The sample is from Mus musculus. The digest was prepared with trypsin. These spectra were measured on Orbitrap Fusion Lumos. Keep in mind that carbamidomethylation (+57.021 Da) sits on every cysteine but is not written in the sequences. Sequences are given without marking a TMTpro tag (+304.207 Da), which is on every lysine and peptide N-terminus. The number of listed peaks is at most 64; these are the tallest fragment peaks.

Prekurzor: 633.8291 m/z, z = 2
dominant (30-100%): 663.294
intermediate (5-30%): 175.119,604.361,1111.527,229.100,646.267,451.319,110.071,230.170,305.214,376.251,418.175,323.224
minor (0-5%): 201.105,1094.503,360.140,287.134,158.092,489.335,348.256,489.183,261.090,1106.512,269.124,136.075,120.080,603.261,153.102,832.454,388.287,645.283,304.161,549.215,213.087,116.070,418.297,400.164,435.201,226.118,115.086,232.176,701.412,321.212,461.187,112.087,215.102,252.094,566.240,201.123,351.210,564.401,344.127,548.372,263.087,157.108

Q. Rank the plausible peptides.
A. {"ALDPMMER": "99%"}

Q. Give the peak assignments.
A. 663.29 (y5+) | 175.12 (y1+) | 604.36 (b3+) | 229.10 (PM internal) | 646.27 (y5-NH3+) | 305.21 (intact tag) | 376.25 (b1+) | 418.18 (y3-NH3+) | 201.11 (PM-CO internal) | 360.14 (PMM internal) | 287.13 (y2-NH3+) | 158.09 (y1-NH3+) | 489.34 (b2+) | 348.26 (a1+) | 489.18 (PMME internal) | 261.09 (ME internal) | 832.45 (b5+) | 645.28 (y5-H2O+) | 304.16 (y2+) | 549.22 (y4-NH3+) | 213.09 (DP internal) | 435.20 (y3+) | 701.41 (b4+) | 112.09 (R-NH3 immonium) | 566.24 (y4+) | 344.13 (DPM internal) | 263.09 (MM internal) | 157.11 (y1-H2O+)

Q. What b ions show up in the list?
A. b1, b2, b3, b4 and b5.

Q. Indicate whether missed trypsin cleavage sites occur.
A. Missed cleavages: none.

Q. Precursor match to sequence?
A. The mass error is +0.3 ppm, as the calculated m/z is 633.8289.